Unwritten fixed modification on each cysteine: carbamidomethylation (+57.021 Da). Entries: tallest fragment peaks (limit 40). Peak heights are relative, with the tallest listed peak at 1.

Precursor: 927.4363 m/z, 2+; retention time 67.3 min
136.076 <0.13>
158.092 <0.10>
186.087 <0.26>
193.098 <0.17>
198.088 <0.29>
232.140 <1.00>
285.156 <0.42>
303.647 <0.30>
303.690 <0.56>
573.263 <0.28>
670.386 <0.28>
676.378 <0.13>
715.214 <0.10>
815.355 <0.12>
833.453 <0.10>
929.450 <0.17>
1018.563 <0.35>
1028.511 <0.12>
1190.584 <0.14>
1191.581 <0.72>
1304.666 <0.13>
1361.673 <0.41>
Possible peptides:
1. TM(ox)WDIRNFEENARR 60%
Neutral mass: 1852.858 Da
Labelled peaks: y1-NH3 158.092 | y9 1191.581 | y10 1304.666

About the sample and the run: The sample was obtained from Streptococcus mutans serotype C. The enzyme used for digestion was trypsin. Spectra were acquired on Q Exactive HF.